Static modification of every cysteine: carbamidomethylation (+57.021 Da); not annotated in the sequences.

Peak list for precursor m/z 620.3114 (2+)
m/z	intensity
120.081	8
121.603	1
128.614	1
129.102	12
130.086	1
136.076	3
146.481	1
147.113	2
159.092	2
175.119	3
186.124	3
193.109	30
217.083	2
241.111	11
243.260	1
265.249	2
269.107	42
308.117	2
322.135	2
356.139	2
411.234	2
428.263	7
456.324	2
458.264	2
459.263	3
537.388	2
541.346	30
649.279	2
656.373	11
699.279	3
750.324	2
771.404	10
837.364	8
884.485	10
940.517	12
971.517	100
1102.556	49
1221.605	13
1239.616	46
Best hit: HMSIN(+0.98)DLPVGR
How sure: 0.99
Chemical formula: C52H86N16O17S
Precursor error: +0.4 ppm
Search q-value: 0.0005
Protein: thioredoxin-dependent peroxiredoxin (LOC113495017, A0A7E5VM30)
Residues whose order the peaks leave open: P8-G10
Peak assignments: 971.517 y9 | 1102.556 y10 | 1239.616 prec | 269.107 b2 | 541.346 y5 | 656.373 y6 | 241.111 a2 | 771.404 y7 | 884.485 y8 | 428.263 y4 | 175.119 y1 | 699.279 b6 | 411.234 y4-NH3 | 356.139 b3

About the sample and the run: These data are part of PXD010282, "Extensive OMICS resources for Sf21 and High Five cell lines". The study's record names Spodoptera frugiperda and Trichoplusia ni. The sample: strain: High Five; material: cells; extract: tryptic peptides, high pH reversed-phase prefractionated; method: MaxQuant Andromeda peak list, HCD FTMS. Digestion protease: trypsin. The software merged each recognised isotope cluster into one peak at charge 1.